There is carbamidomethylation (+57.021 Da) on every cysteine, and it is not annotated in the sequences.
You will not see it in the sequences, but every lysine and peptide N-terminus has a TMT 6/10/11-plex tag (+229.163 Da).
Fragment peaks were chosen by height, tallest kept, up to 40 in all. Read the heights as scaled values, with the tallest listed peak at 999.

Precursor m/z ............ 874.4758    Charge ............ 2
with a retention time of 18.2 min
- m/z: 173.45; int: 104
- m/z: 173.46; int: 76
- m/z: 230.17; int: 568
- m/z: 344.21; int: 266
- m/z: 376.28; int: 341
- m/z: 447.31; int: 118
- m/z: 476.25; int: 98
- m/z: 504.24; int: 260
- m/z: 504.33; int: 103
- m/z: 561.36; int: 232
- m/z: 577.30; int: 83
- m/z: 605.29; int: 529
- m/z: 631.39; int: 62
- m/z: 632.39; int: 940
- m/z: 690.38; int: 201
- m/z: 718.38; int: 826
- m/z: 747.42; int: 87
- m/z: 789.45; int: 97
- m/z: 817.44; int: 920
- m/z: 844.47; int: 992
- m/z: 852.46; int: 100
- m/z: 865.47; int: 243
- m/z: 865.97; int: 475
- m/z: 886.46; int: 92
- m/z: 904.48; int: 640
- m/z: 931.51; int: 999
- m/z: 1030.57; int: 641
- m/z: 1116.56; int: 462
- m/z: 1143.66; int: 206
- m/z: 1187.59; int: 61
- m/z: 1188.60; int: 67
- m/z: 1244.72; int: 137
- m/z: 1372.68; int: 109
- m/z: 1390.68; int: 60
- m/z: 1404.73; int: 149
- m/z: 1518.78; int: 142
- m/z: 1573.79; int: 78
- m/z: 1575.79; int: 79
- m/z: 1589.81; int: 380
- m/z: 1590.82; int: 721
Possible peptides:
1. NCTIVSPDAGGAK: confident, 99%
Chemical formula: C68[13C]8H128N18[15N]2O24S
Theoretical neutral mass: 1746.9340 Da
Precursor mass error: +1.7 ppm
Share of listed intensity explained: 85%
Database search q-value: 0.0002
Organism: Homo sapiens
Stretches of unproven order: none
Peak labels:
376.28	y1
447.31	y2
504.33	y3
561.36	y4
632.39	y5
747.42	y6
844.47	y7
931.51	y8
1030.57	y9
1143.66	y10
1404.73	y12
344.21	b1
504.24	b2
605.29	b3
718.38	b4
817.44	b5
904.48	b6
1116.56	b8
1187.59	b9
1372.68	b12
886.46	b6-H2O
476.25	a2
577.30	a3
690.38	a4
789.45	a5
865.47	prec-H2O++
865.97	prec-NH3++
230.17	cleaved tag
1188.60	b9 isotope

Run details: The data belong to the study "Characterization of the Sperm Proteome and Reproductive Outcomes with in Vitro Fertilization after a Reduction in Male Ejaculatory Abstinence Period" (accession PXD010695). The sample analysed here came from Homo sapiens. Sample conditions: material: sperm from semen; clinical group: normal. Cleaved with trypsin. Instrument used: Orbitrap Fusion. Fragmentation used: HCD.